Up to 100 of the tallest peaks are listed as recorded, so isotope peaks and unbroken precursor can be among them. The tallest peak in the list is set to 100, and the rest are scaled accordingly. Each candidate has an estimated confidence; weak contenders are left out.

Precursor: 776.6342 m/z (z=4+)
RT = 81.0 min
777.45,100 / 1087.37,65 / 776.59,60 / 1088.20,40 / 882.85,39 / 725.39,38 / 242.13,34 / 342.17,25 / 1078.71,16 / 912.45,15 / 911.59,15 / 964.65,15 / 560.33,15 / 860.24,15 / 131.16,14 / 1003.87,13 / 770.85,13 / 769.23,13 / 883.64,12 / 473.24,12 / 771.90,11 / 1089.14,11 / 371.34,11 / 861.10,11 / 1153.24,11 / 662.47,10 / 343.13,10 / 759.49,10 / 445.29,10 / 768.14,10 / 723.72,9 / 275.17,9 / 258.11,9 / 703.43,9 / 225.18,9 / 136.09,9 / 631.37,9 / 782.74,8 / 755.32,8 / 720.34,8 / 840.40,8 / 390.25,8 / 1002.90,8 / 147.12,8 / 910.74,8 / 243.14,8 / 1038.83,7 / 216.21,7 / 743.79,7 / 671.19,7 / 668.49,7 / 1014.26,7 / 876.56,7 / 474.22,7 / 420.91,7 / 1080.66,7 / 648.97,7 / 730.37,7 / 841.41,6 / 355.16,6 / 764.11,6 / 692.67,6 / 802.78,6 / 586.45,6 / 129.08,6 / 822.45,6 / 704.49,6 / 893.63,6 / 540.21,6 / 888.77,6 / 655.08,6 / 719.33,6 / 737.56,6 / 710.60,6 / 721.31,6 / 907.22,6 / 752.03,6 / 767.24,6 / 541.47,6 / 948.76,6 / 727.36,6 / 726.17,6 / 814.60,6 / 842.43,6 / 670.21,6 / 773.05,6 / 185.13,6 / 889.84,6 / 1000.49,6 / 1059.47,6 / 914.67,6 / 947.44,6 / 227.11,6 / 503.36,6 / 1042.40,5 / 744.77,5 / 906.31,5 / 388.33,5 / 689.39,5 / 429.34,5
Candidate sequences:
1) LQESPEDMPAGQTPHTVILFAHNDLVDK at M+1 50%
2) LQESPEDMPAGQTPHTVILFAHN[Deamidated]DLVDK 15%
3) LQESPEDMPAGQ[Deamidated]TPHTVILFAHNDLVDK 10%
Neutral mass: 3102.508 Da (M+1 peak)
Peak assignments, taking the likeliest candidate:
y20 2+	1087.37
y24 3+	882.85
y20 3+	725.39
b2	242.13
b8-H2O	912.45
y8	911.59
y15 2+	860.24
b3	371.34
y6	703.43
y7	840.40
y1	147.12
y16 2+	910.74
y19 2+	1038.83

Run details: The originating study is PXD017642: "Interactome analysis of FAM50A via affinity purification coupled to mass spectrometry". In terms of species, the sample is from Homo sapiens. The sample: strain: HEK-293T/17; material: cells, whole-cell extract; extract: streptavidin affinity purification, on-bead tryptic digest. The enzyme used for digestion was trypsin. These are HCD spectra acquired on Orbitrap Fusion. The fragment scans are low resolution (about ±0.5 m/z).